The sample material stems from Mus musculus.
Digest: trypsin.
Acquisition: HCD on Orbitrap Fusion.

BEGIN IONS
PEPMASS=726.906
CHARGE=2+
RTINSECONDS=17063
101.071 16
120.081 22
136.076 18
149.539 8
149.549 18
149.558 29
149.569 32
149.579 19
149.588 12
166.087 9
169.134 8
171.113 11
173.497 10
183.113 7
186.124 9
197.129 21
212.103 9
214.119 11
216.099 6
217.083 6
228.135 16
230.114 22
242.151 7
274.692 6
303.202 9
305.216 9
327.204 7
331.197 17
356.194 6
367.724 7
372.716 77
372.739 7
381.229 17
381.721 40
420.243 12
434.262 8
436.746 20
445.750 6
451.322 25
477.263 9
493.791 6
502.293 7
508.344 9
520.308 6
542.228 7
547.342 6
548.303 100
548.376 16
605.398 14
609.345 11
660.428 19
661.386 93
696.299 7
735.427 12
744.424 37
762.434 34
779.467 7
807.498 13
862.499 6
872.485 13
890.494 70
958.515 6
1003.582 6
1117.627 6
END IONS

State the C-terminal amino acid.
F, phenylalanine.

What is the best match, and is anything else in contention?
* [TMTpro]-DGALTQLNVAF - 0.99

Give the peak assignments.
imm Q (101.071), imm F (120.081), y1+ (166.087), int. GAL (242.151), tag ion (305.216), int. LNV (327.204), int. QLN (356.194), b1+ (420.243), b2+ (477.263), a3+ (520.308), b3+ (548.303), b4+ (661.386), b5-H2O+ (744.424), b5+ (762.434), a6+ (862.499), b6-H2O+ (872.485), b6+ (890.494), b7+ (1003.582), b8+ (1117.627)

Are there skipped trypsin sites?
The peptide contains none.

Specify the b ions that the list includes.
b1, b2, b3, b4, b5, b6, b7 and b8.

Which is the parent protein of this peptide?
NADPH--cytochrome P450 reductase (Por, P37040), residues 585 to 595.

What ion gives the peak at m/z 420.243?
At m/z 420.243: b1+, corresponding to the first residue (D), charge 1+.